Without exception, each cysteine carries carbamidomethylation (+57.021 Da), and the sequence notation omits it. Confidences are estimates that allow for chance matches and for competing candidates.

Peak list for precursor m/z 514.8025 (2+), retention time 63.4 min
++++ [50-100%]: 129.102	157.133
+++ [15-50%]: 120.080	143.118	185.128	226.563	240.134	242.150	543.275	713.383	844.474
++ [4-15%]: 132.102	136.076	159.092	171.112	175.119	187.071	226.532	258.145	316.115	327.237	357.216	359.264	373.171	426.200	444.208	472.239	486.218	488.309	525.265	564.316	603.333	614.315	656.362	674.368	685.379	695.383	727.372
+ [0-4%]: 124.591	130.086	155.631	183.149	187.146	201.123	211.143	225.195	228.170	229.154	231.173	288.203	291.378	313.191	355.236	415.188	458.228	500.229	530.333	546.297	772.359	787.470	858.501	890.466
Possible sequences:
  ALGIADEKVL, 99%
Modifications: none | Molecular formula: C46H81N11O15 | Calculated mass: 1027.5914 Da | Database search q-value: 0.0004 | Protein: Large ribosomal subunit protein uL4 (rplD, A0ABX5QRJ7) | Protein's organism: Fervidobacterium changbaicum | Precursor neutral mass: 1027.590 Da | Specificity: one end was not made by the enzyme | Order not shown by the fragments: A1-L2
Assigned peaks: 132.102 [y1], 157.133 [a2], 185.128 [b2], 231.173 [y2], 242.150 [b3], 316.115 [int ADE], 327.237 [a4], 355.236 [b4], 357.216 [int EKV], 359.264 [y3], 373.171 [int DEK], 444.208 [int ADEK], 472.239 [int DEKV], 488.309 [y4], 603.333 [y5], 656.362 [y6-H2O], 674.368 [y6], 787.470 [y7], 844.474 [y8]

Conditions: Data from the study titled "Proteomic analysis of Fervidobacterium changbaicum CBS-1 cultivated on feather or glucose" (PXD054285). The sample derives from Fervidobacterium changbaicum. Experimental condition: strain: CBS-1; genome: CP026721. The protease used was trypsin. MS used: Orbitrap Exploris 480.